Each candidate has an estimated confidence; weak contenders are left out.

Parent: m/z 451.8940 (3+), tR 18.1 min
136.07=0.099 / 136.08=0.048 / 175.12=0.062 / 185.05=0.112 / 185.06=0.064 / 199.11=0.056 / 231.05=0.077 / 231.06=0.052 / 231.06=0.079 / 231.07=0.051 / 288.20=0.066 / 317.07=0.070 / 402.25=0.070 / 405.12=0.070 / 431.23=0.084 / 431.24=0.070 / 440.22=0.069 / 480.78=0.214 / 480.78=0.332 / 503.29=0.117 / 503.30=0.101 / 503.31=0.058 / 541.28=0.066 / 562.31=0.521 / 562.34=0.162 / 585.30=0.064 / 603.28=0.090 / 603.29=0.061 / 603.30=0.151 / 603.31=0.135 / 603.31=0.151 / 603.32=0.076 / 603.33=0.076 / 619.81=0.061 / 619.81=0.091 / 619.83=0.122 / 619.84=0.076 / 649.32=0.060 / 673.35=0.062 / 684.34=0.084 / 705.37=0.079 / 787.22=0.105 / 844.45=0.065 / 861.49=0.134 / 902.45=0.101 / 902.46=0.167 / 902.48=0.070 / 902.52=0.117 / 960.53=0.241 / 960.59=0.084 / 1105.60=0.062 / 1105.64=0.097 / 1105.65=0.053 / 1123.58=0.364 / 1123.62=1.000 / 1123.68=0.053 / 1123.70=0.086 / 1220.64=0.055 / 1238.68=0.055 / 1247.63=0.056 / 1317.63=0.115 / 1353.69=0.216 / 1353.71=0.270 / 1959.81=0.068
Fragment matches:
175.12 → y(1) +R
288.20 → y(2) +L
402.25 → y(3) +N
503.29 → y(4) +T
705.37 → y(6) +AM
861.49 → y(7) +R
431.24 → y(7)(2+)
960.53 → y(8) +V
480.78 → y(8)(2+)
1123.62 → y(9) +Y
562.31 → y(9)(2+)
1238.68 → y(10) +D
619.81 → y(10)(2+)
231.06 → b(2) +DD
844.45 → y(7)-17
1105.60 → y(9)-18
1220.64 → y(10)-18
Interpretation: DDYVRAMTNLR 0.99
Mods: none
Calculated mass: 1352.6507 Da
Precursor error: +7.0 ppm
Explained intensity: 38%
Backbone bonds with an ion: 9 of 10
Source protein: Serotransferrin (TF, Q29443)
Position in protein: 678-688
Organism: Bos taurus
Precursor neutral mass: 1352.660 Da

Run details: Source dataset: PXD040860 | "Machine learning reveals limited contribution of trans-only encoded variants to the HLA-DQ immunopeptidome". Biological source: Homo sapiens. Experimental condition: run type: fraction series; strain: IHW09075; material: HLA-homozygous B lymphoblastoid cells; medium: RPMI with 15% fetal bovine serum and sodium pyruvate; extract: HLA-DQ-bound peptides (SPVL3 antibody affinity eluate); fraction: RP-HPLC fraction 19. No protease digestion was performed before the peptides were measured. The experiment used TripleTOF 5600 as its mass spectrometer.